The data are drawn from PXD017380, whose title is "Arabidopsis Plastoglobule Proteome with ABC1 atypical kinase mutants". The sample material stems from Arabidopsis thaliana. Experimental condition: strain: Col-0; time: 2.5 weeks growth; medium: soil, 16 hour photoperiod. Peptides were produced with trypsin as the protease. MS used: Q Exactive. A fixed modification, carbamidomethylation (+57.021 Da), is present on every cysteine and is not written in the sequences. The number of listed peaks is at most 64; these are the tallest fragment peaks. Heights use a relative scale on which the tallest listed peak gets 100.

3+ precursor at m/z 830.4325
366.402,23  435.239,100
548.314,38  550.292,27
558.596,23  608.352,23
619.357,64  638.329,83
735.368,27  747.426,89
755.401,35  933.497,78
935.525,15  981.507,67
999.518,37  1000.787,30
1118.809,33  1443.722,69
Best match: LLHPFM[Oxidation]PFVTEDLWQALPYR
Confidence: probable
Elemental formula: C120H173N27O29S
Theoretical neutral mass: 2488.2613 Da
Matched intensity: 71%
Backbone bonds with an ion: 9 of 19
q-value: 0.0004
Peaks accounted for:
- y(3), 435.239
- y(4), 548.314
- b(5), 608.352
- y(5), 619.357
- y(6), 747.426
- b(6), 755.401
- y(7), 933.497
- b(8)-CH4SO, 935.525
- b(8)-H2O, 981.507
- b(8), 999.518
- b(12), 1443.722